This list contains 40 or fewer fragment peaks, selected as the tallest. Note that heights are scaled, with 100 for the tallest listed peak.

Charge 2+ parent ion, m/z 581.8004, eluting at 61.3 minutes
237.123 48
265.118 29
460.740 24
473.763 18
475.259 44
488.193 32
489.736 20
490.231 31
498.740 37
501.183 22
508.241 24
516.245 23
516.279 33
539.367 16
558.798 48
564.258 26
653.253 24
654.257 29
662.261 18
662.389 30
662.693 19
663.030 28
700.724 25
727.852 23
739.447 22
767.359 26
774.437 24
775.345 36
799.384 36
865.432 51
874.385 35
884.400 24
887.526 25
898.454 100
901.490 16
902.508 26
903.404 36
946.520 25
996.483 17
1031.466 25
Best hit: SEWQMIQKL, 90%
Chemical formula: C52H83N13O15S | Precursor mass error: +0.9 ppm | Explained intensity: 11% | Cleavages seen: 4 of 8 | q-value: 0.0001 | Measured neutral mass: 1161.586 Da | Order taken from the database: S1-E2, W3-M5, K8-L9
Annotated peaks:
473.763 y7²⁺
662.261 b5
775.345 b6
903.404 b7
946.520 y7

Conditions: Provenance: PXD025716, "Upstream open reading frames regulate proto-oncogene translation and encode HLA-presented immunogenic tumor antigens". The sample is from Homo sapiens. The peptides were measured without protease digestion. Fragmentation type: CID.